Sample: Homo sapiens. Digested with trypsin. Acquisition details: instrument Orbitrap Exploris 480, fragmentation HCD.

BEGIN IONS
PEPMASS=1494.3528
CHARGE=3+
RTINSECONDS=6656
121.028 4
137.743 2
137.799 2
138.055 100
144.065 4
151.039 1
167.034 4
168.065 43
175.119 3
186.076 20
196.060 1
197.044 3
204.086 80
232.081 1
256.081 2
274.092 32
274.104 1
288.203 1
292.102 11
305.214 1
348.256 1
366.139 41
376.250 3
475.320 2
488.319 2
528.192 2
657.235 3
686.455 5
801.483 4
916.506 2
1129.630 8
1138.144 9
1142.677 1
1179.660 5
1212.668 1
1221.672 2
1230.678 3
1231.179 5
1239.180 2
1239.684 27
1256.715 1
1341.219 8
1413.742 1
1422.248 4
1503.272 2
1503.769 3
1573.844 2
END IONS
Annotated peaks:
175.12: y1
288.20: y2
488.32: y4
686.46: y6
801.48: y7
916.51: y8
1142.68: y10
1256.72: y11
1573.84: y14
376.25: b1
475.32: b2
1239.68: y11-NH3
348.26: a1
138.06: HexNAc fragment oxonium
144.07: HexNAc fragment oxonium
168.07: HexNAc-2H2O oxonium
186.08: HexNAc-H2O oxonium
204.09: HexNAc oxonium
274.09: NeuAc-H2O oxonium
292.10: NeuAc oxonium
366.14: HexHexNAc oxonium
528.19: Hex2HexNAc oxonium
657.24: HexHexNAcNeuAc oxonium
1138.14: Y0++
1341.22: Y2++
1422.25: Y3++
1503.27: Y4++
305.21: tag ion
1503.77: Y4++ iso1
Best match: (+304.21)-AVN(+2204.77)ITSENLIDDVVSLIR selected as M+1 90%
Molecular formula: C177[13C]7H308N30[15N]2O94
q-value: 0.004
Species: Homo sapiens
Measured neutral mass: 4480.037 Da (M+1 peak)